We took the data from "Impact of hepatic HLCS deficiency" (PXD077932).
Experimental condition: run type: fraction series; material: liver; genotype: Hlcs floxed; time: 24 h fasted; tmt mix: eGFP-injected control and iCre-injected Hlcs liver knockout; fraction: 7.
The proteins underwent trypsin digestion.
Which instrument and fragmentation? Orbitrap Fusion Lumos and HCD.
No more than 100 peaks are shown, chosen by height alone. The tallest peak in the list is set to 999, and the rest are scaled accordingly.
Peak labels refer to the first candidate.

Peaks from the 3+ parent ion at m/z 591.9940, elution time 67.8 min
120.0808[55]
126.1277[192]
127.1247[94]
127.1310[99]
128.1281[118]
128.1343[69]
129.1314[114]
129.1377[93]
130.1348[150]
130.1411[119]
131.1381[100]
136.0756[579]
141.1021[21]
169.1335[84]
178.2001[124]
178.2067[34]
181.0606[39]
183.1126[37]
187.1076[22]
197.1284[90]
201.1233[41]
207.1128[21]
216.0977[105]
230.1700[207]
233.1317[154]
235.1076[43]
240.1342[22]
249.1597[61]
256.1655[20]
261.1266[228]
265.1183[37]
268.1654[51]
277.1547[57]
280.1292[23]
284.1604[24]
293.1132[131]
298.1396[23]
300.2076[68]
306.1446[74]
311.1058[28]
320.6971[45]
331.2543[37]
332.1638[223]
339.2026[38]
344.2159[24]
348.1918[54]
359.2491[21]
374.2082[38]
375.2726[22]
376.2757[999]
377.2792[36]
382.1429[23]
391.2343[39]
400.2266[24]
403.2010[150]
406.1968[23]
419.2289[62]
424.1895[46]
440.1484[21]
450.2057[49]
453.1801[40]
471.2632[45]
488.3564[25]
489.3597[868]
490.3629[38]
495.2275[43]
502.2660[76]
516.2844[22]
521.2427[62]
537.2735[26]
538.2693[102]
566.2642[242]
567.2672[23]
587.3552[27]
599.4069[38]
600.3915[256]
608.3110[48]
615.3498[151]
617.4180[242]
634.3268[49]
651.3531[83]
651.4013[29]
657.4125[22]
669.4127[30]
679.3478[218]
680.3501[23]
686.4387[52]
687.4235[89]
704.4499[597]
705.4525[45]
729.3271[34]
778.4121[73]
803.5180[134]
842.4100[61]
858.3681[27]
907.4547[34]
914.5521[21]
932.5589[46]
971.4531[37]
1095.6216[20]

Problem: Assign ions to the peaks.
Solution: 376.2757 is y(1) +K(+229.16); 489.3597 is y(2) +L; 617.4180 is y(3) +Q; 704.4499 is y(4) +S; 803.5180 is y(5) +V; 932.5589 is y(6) +E; 1095.6216 is y(7) +Y; 261.1266 is b(2) +M(+15.99)L; 332.1638 is b(3) +A; 403.2010 is b(4) +A; 566.2642 is b(5) +Y; 679.3478 is b(6) +L; 842.4100 is b(7) +Y; 971.4531 is b(8) +E; 359.2491 is y(1)-17; 599.4069 is y(3)-18; 600.3915 is y(3)-17; 686.4387 is y(4)-18; 687.4235 is y(4)-17; 344.2159 is y(4)-17^2; 914.5521 is y(6)-18; 197.1284 is b(2)-64; 268.1654 is b(3)-64; 339.2026 is b(4)-64; 502.2660 is b(5)-64; 615.3498 is b(6)-64; 778.4121 is b(7)-64; 907.4547 is b(8)-64; 233.1317 is a(2); 538.2693 is a(5); 651.3531 is a(6); 187.1076 is VS internal; 207.1128 is AY-28 internal; 216.0977 is SQ internal; 235.1076 is AY internal; 249.1597 is YL-28 internal; 256.1655 is LAA internal; 265.1183 is YE-28 internal; 277.1547 is YL internal; 293.1132 is YE internal; 306.1446 is AAY internal; 348.1918 is AYL internal; 406.1968 is LYE internal; 419.2289 is LAAY internal; 136.0756 is imm(Y); 230.1700 is intact tag; 126.1277 is reporter; 127.1247 is reporter; 127.1310 is reporter; 128.1281 is reporter; 128.1343 is reporter; 129.1314 is reporter; 129.1377 is reporter; 130.1348 is reporter; 130.1411 is reporter; 131.1381 is reporter; 377.2792 is y(1) iso1; 490.3629 is y(2) iso1; 567.2672 is b(5) iso1; 680.3501 is b(6) iso1; 705.4525 is y(4) iso1

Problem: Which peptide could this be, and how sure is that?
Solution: M(+15.99)LAAYLYEVSQLK(+229.16)
Probability correct: 99%

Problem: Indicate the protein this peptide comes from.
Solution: Cytosolic non-specific dipeptidase (Cndp2, Q9D1A2), residues 462 to 474.

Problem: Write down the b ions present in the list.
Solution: b2, b3, b4, b5, b6, b7 and b8.